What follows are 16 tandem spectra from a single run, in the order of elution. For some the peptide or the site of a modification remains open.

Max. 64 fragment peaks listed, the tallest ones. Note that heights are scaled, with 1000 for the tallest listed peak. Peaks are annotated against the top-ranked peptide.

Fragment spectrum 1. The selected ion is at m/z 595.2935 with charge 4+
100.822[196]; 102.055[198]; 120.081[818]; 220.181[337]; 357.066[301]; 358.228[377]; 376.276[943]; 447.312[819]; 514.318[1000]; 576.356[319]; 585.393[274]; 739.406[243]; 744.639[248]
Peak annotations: 102.055 imm(E), 120.081 imm(F), 358.228 b1, 376.276 y1, 447.312 y2, 514.318 b3, 576.356 y3
Assignment: (tmt)-QVGVFS(ph)PARS(ph)PGTEEAK(tmt)
Estimated confidence: leaning, 75%
Close rivals: (tmt)-QVGVFS(ph)PARSPGT(ph)EEAK(tmt) [doubtful, 10%]; (tmt)-QVGVFSPARS(ph)PGT(ph)EEAK(tmt) [doubtful, 5%]
Species: Mus musculus | Measured neutral mass: 2377.145 Da

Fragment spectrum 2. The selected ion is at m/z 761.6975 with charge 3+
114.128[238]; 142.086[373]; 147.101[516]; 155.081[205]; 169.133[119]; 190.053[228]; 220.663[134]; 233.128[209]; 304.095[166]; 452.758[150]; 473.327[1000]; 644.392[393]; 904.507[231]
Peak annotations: 155.081 PG internal, 190.053 b1, 304.095 b2, 452.758 y6^2, 473.327 y2, 644.392 y4, 904.507 y6
Assignment: (ac)-M(ox)NPVYS(ph)PVQPGAPYGNPK(tmt)
Estimated confidence: leaning, 80%
Close rivals: (ac)-M(ox)NPVY(ph)SPVQPGAPYGNPK(tmt) [doubtful, 10%]
Species: Mus musculus | Measured neutral mass: 2282.071 Da

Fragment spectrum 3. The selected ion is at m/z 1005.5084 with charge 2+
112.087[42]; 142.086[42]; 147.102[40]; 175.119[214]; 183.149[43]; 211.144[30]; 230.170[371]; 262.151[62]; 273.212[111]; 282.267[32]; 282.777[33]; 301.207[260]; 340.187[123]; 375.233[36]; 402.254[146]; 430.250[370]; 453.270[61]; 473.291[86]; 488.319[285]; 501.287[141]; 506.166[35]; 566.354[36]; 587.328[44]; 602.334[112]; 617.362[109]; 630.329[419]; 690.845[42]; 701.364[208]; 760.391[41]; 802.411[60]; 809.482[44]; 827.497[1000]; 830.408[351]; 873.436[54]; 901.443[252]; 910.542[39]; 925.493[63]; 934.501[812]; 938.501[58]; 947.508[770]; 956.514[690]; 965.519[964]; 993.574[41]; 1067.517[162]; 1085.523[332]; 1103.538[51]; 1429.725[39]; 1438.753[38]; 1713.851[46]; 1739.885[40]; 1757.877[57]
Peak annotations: 112.087 imm(R-NH3), 175.119 y1, 183.149 PI-CO internal, 211.144 PI internal, 230.170 tag ion, 262.151 y2, 273.212 a1, 301.207 b1, 340.187 PIE internal, 375.233 y3, 402.254 a2, 430.250 b2, 453.270 PIEL internal, 473.291 a3, 488.319 y4, 501.287 b3, 566.354 PIELI internal, 602.334 a4, 617.362 y5, 630.329 b4, 690.845 y12^2, 701.364 b5, 802.411 a6, 809.482 y7-H2O, 827.497 y7, 830.408 b6, 901.443 b7, 910.542 y8-H3PO4, 956.514 precursor-H3PO4^2, 1085.523 b9-H3PO4
Assignment: (tmt)-AEAEAEATT(ph)PIELISR
Estimated confidence: fairly confident, 90%
Close rivals: (tmt)-AEAEAEAT(ph)TPIELISR [doubtful, 5%]
PTMs: a TMT 6/10/11-plex tag on the N-terminus and phosphorylation on T9 | Species: Mus musculus | Measured neutral mass: 2009.002 Da | Residues the ladder does not order: T8-T9, P10-I11

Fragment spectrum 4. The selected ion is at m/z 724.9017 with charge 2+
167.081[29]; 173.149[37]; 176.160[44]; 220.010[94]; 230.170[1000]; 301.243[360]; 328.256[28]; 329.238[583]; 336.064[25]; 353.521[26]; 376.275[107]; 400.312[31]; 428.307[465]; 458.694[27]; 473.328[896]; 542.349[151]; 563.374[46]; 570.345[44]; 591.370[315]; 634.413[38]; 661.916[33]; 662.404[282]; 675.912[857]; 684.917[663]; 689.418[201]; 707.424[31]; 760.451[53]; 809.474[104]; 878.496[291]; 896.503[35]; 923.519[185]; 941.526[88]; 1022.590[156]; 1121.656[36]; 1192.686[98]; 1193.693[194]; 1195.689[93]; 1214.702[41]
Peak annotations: 230.170 tag ion, 301.243 a1, 329.238 b1, 376.275 y1, 400.312 a2, 428.307 b2, 473.328 y2, 542.349 y3-H3PO4, 563.374 a3, 591.370 b3, 634.413 a4, 662.404 b4, 675.912 precursor-H3PO4^2, 689.418 y4-H3PO4, 760.451 y5-H3PO4, 809.474 b5, 878.496 b6-H3PO4, 923.519 y6-H3PO4, 1022.590 y7-H3PO4
Assignment: (tmt)-VVYAFS(ph)PK(tmt)
Estimated confidence: confident, 99%
Close rivals: none found
PTMs: a TMT 6/10/11-plex tag on the N-terminus, phosphorylation on S6 and a TMT 6/10/11-plex tag on K8 | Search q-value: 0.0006 | Species: Mus musculus | Measured neutral mass: 1447.789 Da | Residues the ladder does not order: none

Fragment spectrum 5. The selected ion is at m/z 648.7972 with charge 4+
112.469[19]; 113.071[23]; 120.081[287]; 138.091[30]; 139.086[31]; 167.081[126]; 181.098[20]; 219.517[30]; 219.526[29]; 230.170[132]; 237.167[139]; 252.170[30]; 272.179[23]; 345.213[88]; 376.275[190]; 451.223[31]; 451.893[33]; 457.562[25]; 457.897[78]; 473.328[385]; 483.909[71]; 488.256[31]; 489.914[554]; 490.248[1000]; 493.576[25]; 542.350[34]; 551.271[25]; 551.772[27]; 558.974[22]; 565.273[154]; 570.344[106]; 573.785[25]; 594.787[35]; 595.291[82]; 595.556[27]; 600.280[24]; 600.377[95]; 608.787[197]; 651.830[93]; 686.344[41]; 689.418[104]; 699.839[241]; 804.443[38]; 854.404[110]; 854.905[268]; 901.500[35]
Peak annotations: 120.081 imm(F), 230.170 tag ion, 237.167 y2^2, 345.213 y4-H3PO4^2, 376.275 y1, 451.223 b5^2, 473.328 y2, 488.256 b2, 542.350 y3-H3PO4, 565.273 b7^2, 600.280 b8-NH3^2, 608.787 b8^2, 689.418 y4-H3PO4, 699.839 b10-H3PO4^2, 804.443 y5-H3PO4, 854.404 b13-H3PO4^2, 901.500 y6-H3PO4
Assignment: (tmt)-EEC(cam)PRPMSIS(ph)PPDFS(ph)PK(tmt)
Estimated confidence: confident, 98%
Close rivals: none found
PTMs: a TMT 6/10/11-plex tag on the N-terminus, carbamidomethylation on C3, phosphorylation on S10, phosphorylation on S15 and a TMT 6/10/11-plex tag on K17 | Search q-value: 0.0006 | Species: Mus musculus | Measured neutral mass: 2591.160 Da | Residues the ladder does not order: E1-E2, C3-R5, P6-M7, I9-S15

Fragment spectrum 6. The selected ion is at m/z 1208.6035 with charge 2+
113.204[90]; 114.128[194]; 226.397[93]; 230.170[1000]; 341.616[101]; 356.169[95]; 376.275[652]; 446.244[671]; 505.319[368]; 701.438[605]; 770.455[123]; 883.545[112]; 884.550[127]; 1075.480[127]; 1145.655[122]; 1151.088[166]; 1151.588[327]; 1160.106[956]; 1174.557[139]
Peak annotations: 230.170 tag ion, 376.275 y1, 446.244 b2, 505.319 y2, 701.438 y4, 770.455 y5-H3PO4, 883.545 y6-H3PO4, 884.550 y6-H3PO4+i, 1075.480 b8, 1174.557 b9
Assignment: (tmt)-TDTGENNNVFNLS(ph)PVEK(tmt)
Estimated confidence: fairly confident, 90%
Close rivals: none found
PTMs: a TMT 6/10/11-plex tag on the N-terminus, phosphorylation on S13 and a TMT 6/10/11-plex tag on K17 | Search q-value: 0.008 | Species: Mus musculus | Measured neutral mass: 2415.192 Da | Residues the ladder does not order: T1-D2, T3-N8, F10-S13, P14-V15

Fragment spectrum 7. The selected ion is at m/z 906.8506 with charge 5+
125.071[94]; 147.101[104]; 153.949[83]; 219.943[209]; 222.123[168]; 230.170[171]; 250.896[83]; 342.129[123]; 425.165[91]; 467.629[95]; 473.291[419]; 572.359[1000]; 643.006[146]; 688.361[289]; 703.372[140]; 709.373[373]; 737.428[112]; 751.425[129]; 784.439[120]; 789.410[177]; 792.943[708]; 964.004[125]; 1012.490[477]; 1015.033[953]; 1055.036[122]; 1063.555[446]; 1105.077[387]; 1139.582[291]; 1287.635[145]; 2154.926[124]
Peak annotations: 230.170 tag ion, 342.129 PED internal, 473.291 b3, 572.359 b4, 688.361 y6, 709.373 y17^3, 751.425 b10^2, 784.439 b6, 789.410 y7, 792.943 b11-H3PO4^2, 1012.490 b14^2, 1015.033 y16^2, 1055.036 y17-NH3^2, 1063.555 y17^2, 1105.077 y18-H3PO4^2, 1287.635 y11
Assignment: (tmt)-ATAVPDSLC(cam)K(tmt)T(ph)PEDIST(ph)PPEGTK(tmt)PC(cam)LQTPVTSER
Estimated confidence: leaning, 70%
Close rivals: (tmt)-ATAVPDSLC(cam)K(tmt)T(ph)PEDIS(ph)TPPEGTK(tmt)PC(cam)LQTPVTSER [doubtful, 10%]; (tmt)-ATAVPDS(ph)LC(cam)K(tmt)TPEDIST(ph)PPEGTK(tmt)PC(cam)LQTPVTSER [doubtful, 10%]
Species: Mus musculus | Measured neutral mass: 4529.217 Da

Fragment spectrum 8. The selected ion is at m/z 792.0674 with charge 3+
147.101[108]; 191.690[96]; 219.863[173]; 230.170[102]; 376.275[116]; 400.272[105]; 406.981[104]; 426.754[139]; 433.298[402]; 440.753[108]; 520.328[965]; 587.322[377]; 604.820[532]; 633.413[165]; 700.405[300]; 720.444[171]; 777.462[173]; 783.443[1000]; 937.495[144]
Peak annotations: 230.170 tag ion, 376.275 y1, 433.298 y2, 520.328 y3, 587.322 b3, 633.413 y4, 700.405 b4, 720.444 y5, 777.462 y6, 783.443 b5-H3PO4, 937.495 y7
Assignment: (tmt)-DLELT(ph)PTSGTLC(cam)GSLSGK(tmt)
Estimated confidence: fairly confident, 90%
Close rivals: none found
PTMs: a TMT 6/10/11-plex tag on the N-terminus, phosphorylation on T5, carbamidomethylation on C12 and a TMT 6/10/11-plex tag on K18 | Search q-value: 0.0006 | Species: Mus musculus | Measured neutral mass: 2373.180 Da | Residues the ladder does not order: D1-E3, T5-L11

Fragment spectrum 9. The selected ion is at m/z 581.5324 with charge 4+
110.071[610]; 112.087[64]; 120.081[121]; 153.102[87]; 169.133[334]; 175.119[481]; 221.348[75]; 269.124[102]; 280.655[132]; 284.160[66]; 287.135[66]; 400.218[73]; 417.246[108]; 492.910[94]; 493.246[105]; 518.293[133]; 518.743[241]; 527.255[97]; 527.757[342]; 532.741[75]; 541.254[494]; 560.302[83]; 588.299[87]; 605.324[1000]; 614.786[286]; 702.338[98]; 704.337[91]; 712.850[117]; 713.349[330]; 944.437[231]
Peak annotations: 110.071 imm(H), 112.087 imm(R-NH3), 120.081 imm(F), 175.119 y1, 284.160 PVS internal, 287.135 y2-NH3, 400.218 y3-NH3, 417.246 y3, 518.293 y4, 532.741 b7-NH3^2, 541.254 b7^2, 560.302 a3, 588.299 b3, 605.324 y5, 614.786 b8^2, 702.338 b4, 712.850 b10-H3PO4^2, 944.437 b6
Assignment: (tmt)-DGWNQNHFIT(ph)PVSTLER
Estimated confidence: confident, 98%
Close rivals: none found
PTMs: a TMT 6/10/11-plex tag on the N-terminus and phosphorylation on T10 | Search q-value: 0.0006 | Species: Mus musculus | Measured neutral mass: 2322.100 Da | Residues the ladder does not order: D1-W3, Q5-N6, I9-V12, L15-E16

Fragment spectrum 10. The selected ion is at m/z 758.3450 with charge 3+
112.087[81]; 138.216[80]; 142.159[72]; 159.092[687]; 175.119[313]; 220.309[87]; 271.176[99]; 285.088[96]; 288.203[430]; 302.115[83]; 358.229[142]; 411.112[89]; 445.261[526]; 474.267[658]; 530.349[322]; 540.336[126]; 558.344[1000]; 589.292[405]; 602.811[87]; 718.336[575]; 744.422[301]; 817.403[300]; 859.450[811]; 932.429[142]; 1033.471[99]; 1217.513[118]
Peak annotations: 112.087 imm(R-NH3), 159.092 imm(W), 175.119 y1, 271.176 y2-NH3, 288.203 y2, 302.115 WD internal, 358.229 b1, 445.261 b2, 474.267 y4, 530.349 a3, 540.336 b3-H2O, 558.344 b3, 589.292 y5, 718.336 y6, 744.422 b4, 817.403 y7, 859.450 b5, 932.429 y8, 1033.471 y9
Assignment: (tmt)-QSLWDVS(ph)DTDVEDGEIR
Estimated confidence: leaning, 80%
Close rivals: (tmt)-QSLWDVSDT(ph)DVEDGEIR [doubtful, 15%]
Species: Mus musculus | Measured neutral mass: 2272.013 Da

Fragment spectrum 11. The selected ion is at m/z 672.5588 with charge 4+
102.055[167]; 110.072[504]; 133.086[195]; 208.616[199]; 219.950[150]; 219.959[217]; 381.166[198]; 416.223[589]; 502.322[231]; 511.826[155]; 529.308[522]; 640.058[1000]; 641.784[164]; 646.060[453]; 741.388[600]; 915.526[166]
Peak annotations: 102.055 imm(E), 110.072 imm(H), 208.616 y4^2, 381.166 GHW internal, 416.223 y4, 529.308 y5, 641.784 b10^2, 741.388 y7
Assignment: (tmt)-SFGS(ph)GTELGHWVTT(ph)PPDIPGSR
Estimated confidence: doubtful, 20%
Close rivals: (tmt)-S(ph)FGSGTELGHWVTT(ph)PPDIPGSR [doubtful, 15%]; (tmt)-SFGSGT(ph)ELGHWVTT(ph)PPDIPGSR [doubtful, 10%]; (tmt)-SFGS(ph)GTELGHWVT(ph)TPPDIPGSR [doubtful, 5%]
Measured neutral mass: 2686.206 Da

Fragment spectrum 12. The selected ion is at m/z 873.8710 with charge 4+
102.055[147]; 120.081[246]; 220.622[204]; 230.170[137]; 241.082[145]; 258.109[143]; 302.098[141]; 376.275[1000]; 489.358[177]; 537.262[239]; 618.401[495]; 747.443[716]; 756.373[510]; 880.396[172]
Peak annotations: 102.055 imm(E), 120.081 imm(F), 230.170 tag ion, 258.109 DAA internal, 302.098 DDA internal, 376.275 y1, 489.358 y2, 618.401 y3, 747.443 y4, 756.373 b4
Assignment: (tmt)-YTFDFS(ph)EEEDDDAAAADDSNDLEELK(tmt)
Estimated confidence: tentative, 45%
Close rivals: (tmt)-YTFDFSEEEDDDAAAADDS(ph)NDLEELK(tmt) [doubtful, 15%]
Measured neutral mass: 3491.455 Da

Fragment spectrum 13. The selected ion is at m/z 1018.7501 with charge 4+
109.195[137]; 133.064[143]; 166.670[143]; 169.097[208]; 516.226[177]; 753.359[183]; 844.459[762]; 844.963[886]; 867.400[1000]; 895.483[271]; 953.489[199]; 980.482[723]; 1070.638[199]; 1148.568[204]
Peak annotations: 169.097 PA internal, 753.359 b5, 844.459 y15^2, 844.963 y15^2+i, 867.400 b6, 980.482 b7, 1070.638 y8, 1148.568 b9
Assignment: (tmt)-SGSEYNLPAFMSLYS(ph)PTETPSGSSTTPSSGRPLK(tmt)
Estimated confidence: doubtful, 25%
Close rivals: (tmt)-SGSEYNLPAFMSLYSPTET(ph)PSGSSTTPSSGRPLK(tmt) [doubtful, 15%]; (tmt)-SGSEYNLPAFMSLY(ph)SPTETPSGSSTTPSSGRPLK(tmt) [doubtful, 5%]; (tmt)-SGSEYNLPAFMS(ph)LYSPTETPSGSSTTPSSGRPLK(tmt) [doubtful, 5%]
Measured neutral mass: 4070.971 Da

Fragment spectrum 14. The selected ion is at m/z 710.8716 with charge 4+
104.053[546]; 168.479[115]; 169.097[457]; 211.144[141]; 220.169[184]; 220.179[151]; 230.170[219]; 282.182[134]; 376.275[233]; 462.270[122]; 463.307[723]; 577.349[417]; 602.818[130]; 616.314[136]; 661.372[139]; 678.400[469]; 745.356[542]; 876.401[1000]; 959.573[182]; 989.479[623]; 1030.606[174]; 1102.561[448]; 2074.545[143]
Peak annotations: 104.053 imm(M), 169.097 AP internal, 211.144 PL internal, 230.170 tag ion, 282.182 IAP internal, 376.275 y1, 463.307 y2, 577.349 y3, 616.314 b3, 661.372 y4-NH3, 678.400 y4, 745.356 b4, 876.401 b5, 959.573 y7, 989.479 b6, 1030.606 y8, 1102.561 b7
Assignment: (tmt)-EQEEMLLMSS(ph)PLIAPAITNSK(tmt)
Estimated confidence: leaning, 80%
Close rivals: (tmt)-EQEEMLLMS(ph)SPLIAPAITNSK(tmt) [doubtful, 20%]
Species: Mus musculus | Measured neutral mass: 2839.457 Da

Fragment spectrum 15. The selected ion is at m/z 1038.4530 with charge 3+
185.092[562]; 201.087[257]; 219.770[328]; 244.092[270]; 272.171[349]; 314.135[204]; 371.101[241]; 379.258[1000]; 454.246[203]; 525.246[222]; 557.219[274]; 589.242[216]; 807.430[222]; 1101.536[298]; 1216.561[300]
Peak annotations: 185.092 b2, 201.087 AE internal, 244.092 EN internal, 272.171 y2, 314.135 b3, 557.219 b5, 807.430 y7, 1101.536 y9, 1216.561 y10
Assignment: (ac)-AAENEASQESALGAYS(ph)PVDYMSITSFPR
Estimated confidence: tentative, 50%
Close rivals: (ac)-AAENEASQESALGAY(ph)SPVDYMSITSFPR [doubtful, 15%]; (ac)-AAENEASQES(ph)ALGAYSPVDYMSITSFPR [doubtful, 10%]; (ac)-AAENEAS(ph)QESALGAYSPVDYMSITSFPR [doubtful, 10%]
Species: Mus musculus | Measured neutral mass: 3112.337 Da

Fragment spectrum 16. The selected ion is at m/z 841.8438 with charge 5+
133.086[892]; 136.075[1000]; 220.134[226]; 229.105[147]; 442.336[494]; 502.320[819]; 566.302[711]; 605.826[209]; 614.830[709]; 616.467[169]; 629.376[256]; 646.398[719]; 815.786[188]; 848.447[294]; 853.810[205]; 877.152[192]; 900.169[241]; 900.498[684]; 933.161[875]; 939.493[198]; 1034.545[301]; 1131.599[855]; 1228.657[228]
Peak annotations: 136.075 imm(Y), 502.320 b5-H3PO4^2, 566.302 y11^2, 605.826 y12-H2O^2, 614.830 y12^2, 848.447 b16^3, 1034.545 y10, 1131.599 y11, 1228.657 y12
Assignment: (tmt)-ISK(tmt)FS(ph)PIEEAK(tmt)DVESDLASYPPPTVSSSLTSR
Estimated confidence: tentative, 50%
Close rivals: (tmt)-IS(ph)K(tmt)FSPIEEAK(tmt)DVESDLASYPPPTVSSSLTSR [doubtful, 10%]
Measured neutral mass: 4204.183 Da

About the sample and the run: The sample material stems from Mus musculus. Proteolysis: trypsin. Precursors were fragmented using HCD.